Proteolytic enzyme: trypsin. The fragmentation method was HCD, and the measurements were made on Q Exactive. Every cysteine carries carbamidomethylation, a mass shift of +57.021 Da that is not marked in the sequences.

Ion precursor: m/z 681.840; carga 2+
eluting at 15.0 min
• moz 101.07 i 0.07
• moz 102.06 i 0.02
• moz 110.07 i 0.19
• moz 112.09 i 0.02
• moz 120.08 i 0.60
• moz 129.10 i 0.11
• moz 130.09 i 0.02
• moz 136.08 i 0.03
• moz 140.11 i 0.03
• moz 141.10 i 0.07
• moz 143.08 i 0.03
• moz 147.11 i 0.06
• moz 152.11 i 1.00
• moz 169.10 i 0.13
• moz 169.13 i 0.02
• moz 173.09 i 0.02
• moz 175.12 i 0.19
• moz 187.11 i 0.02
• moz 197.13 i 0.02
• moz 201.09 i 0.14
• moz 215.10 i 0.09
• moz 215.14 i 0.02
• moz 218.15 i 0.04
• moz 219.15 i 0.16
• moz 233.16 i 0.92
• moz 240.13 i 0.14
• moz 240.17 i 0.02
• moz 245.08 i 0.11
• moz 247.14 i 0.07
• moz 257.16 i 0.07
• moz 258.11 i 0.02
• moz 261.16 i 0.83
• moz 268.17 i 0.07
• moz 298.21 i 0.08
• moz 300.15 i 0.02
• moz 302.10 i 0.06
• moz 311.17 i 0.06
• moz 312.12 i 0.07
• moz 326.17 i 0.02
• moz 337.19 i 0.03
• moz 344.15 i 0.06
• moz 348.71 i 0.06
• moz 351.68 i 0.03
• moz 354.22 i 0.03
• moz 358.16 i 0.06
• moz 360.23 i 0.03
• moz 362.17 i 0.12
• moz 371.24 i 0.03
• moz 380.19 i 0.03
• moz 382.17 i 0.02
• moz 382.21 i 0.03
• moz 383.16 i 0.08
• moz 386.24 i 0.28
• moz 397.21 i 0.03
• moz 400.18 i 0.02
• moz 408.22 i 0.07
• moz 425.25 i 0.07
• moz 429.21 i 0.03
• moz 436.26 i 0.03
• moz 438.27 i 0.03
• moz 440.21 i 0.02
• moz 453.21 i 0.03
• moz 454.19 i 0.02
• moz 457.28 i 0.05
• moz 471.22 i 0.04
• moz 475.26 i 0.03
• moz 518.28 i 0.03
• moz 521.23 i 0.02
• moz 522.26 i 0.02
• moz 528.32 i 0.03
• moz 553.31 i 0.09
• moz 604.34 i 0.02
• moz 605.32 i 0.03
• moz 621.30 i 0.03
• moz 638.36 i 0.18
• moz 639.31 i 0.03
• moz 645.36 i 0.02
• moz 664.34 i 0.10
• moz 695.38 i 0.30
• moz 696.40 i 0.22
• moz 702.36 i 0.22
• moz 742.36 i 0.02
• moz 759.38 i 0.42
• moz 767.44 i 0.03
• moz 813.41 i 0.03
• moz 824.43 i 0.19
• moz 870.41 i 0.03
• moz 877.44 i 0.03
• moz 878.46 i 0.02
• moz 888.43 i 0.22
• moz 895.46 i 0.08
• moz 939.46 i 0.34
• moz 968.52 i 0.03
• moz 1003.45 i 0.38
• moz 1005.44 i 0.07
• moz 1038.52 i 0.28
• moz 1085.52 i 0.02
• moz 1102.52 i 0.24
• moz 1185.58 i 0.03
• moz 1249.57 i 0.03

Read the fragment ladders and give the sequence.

Precursor (2+) at m/z 681.840: neutral mass 1361.665 Da.

y ions: C-terminus first, starting mass water plus a proton (19.018):
y1 175.12: +156.10 = R
y(n) 371.24: +196.12 = a gap consistent with P + V
y(n) 518.28: +147.04 = M(+15.99)
y(n) 702.36: +184.08 = a gap consistent with P + S
y(n) 759.38: +57.02 = G
y(n) 888.43: +129.05 = E
y(n) 1003.45: +115.02 = D
y(n) 1102.52: +99.07 = V
From the end of the y ladder to the whole peptide (MH+): 260.15 = a gap consistent with F + L/I

From the N-terminus, the b series, with one proton (1.007) as its origin:
b2 261.16: +260.15 = a gap consistent with F + L/I
b3 360.23: +99.07 = V
b4 475.26: +115.03 = D

Reading, N- to C-terminus: [gap 260.15]VDEG[gap 184.08]M[Oxidation][gap 196.12]R (unresolved stretches are given as masses).

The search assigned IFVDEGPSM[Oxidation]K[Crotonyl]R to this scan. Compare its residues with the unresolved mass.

- IF: calculated 260.152, observed 260.15
- PS: calculated 184.085, observed 184.08
- K[Crotonyl]: calculated 196.121, observed 196.12
Calculated mass 1361.665 Da; observed 1361.665 Da.

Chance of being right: 99%
Ion assignments: y1 = 175.12, y2 = 371.24, y3 = 518.28, y5 = 702.36, y5++ = 351.68, y6 = 759.38, y6++ = 380.19, y7 = 888.43, y8 = 1003.45, y9 = 1102.52, b2 = 261.16, b3 = 360.23, b4 = 475.26, y2-NH3 = 354.22, y5-CH4SO = 638.36, y6-CH4SO = 695.38, y6-NH3 = 742.36, y7-CH4SO = 824.43, y7-H2O = 870.41, y8-CH4SO = 939.46, y9-CH4SO = 1038.52, a2 = 233.16, int(DEG) = 302.10, int(VDE) = 344.15, int(FVD) = 362.17, imm E = 102.06, imm R-NH3 = 112.09, imm F = 120.08